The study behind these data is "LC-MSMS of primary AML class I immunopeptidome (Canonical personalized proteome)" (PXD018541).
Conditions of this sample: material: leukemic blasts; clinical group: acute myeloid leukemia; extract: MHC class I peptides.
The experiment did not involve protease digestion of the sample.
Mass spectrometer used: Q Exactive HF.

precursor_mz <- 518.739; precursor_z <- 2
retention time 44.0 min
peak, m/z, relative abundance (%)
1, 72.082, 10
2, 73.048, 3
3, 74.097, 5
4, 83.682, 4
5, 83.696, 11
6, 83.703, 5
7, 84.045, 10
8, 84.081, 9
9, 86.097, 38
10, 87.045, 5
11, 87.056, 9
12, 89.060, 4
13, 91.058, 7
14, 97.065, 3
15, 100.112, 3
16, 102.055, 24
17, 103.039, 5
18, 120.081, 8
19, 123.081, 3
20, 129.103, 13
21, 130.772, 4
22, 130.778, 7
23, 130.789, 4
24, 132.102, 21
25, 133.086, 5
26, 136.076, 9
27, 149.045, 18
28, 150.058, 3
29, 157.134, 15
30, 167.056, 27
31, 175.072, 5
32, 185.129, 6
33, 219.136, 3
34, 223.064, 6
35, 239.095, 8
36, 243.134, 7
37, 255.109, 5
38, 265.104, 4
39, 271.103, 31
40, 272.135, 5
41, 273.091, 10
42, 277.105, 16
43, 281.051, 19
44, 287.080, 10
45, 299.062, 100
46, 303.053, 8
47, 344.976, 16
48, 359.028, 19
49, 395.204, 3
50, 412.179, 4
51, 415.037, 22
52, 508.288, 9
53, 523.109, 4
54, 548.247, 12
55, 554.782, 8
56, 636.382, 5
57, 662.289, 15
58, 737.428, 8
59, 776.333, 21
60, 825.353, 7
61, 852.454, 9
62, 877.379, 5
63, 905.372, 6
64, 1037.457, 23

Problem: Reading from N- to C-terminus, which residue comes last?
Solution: L/I, leucine or isoleucine.

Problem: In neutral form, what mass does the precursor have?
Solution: With 1.00728 as the proton mass, (m/z − 1.00728) × 2 = 1035.463 Da.

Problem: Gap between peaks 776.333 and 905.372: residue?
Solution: For a gap of 129.039, the match is glutamate (E), with residue mass 129.043.

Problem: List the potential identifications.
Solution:
1) DRFENNEL (prob. 0.99)

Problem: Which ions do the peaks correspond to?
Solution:
* 132.102 = y1
* 272.135 = b2
* 548.247 = b4
* 662.289 = b5
* 776.333 = b6
* 905.372 = b7
* 243.134 = y2-H2O
* 255.109 = b2-NH3
* 877.379 = a7
* 84.045 = immonium E-H2O
* 86.097 = immonium L/I
* 87.056 = immonium N
* 102.055 = immonium E
* 120.081 = immonium F